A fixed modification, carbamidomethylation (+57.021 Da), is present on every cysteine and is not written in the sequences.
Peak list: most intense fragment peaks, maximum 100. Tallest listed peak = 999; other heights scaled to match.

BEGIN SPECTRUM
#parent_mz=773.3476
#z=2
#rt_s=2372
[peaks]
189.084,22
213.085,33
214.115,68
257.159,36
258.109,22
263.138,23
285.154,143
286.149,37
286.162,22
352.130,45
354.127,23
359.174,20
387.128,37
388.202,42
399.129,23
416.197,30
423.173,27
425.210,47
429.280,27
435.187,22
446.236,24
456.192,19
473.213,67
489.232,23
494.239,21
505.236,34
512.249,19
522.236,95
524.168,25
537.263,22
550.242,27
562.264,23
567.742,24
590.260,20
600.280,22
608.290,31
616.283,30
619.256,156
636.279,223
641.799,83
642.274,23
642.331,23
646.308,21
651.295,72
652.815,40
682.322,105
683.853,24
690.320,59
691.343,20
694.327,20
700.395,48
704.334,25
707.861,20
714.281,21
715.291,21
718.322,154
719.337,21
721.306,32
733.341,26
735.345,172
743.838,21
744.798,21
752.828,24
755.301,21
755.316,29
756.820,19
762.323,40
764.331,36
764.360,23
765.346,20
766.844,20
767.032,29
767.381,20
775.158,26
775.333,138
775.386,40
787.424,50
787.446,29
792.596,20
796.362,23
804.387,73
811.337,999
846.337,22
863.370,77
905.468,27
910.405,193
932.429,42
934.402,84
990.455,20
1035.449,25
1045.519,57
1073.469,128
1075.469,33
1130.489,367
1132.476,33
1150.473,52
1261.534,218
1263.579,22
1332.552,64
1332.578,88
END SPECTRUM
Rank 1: NVAMGYVPCEYSR (confident, 99%)
Precursor mass error: +3.5 ppm
Matched intensity: 56%
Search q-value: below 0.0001
Order taken from the database: N1-V2, C9-E10, Y11-R13
Assignments: [(425.210, "y3"), (714.281, "y5"), (811.337, "y6"), (910.405, "y7"), (1073.469, "y8"), (1130.489, "y9"), (1261.534, "y10"), (1332.578, "y11"), (214.115, "b2"), (285.154, "b3"), (416.197, "b4"), (473.213, "b5"), (636.279, "b6"), (735.345, "b7"), (456.192, "b5-NH3"), (619.256, "b6-NH3"), (718.322, "b7-NH3"), (257.159, "a3"), (388.202, "a4"), (764.331, "p-H2O++"), (263.138, "int. YV"), (352.130, "int. MGY"), (359.174, "int. VAMG"), (387.128, "int. PCE")]

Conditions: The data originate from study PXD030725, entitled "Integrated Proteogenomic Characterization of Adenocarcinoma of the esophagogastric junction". Biological source: Homo sapiens. Conditions of this sample: material: esophagogastric junction tissue. Digest: trypsin. Spectra from autoflex.